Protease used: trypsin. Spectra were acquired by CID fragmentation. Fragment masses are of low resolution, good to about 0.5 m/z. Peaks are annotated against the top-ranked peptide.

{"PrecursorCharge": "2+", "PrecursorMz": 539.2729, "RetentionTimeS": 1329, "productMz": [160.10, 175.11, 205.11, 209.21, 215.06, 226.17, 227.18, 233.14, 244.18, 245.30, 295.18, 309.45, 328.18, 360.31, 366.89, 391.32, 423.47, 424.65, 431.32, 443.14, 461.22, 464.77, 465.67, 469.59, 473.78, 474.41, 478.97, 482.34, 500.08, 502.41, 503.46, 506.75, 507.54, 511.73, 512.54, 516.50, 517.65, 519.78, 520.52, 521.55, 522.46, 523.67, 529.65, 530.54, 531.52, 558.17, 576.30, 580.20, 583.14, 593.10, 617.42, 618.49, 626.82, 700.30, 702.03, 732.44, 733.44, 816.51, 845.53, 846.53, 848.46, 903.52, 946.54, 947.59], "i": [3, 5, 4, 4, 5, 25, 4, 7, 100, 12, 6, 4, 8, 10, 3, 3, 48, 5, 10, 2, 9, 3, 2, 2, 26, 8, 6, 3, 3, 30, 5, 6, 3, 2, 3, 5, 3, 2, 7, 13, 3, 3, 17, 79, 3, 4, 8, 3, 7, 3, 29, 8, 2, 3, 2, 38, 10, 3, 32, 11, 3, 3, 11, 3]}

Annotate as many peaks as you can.
175.11,y1
360.31,y3
431.32,y4
502.41,y5
617.42,y6
732.44,y7
845.53,y8
423.47,y8 2+
946.54,y9
473.78,y9 2+
233.14,b2
461.22,b4
576.30,b5
903.52,b9
215.06,b2-H2O
328.18,b3-H2O
700.30,b7-H2O
205.11,a2
530.54,precursor-H2O 2+
503.46,y5 isotope
618.49,y6 isotope
733.44,y7 isotope
846.53,y8 isotope
947.59,y9 isotope

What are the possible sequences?
  MTLDDAAGKR, almost certain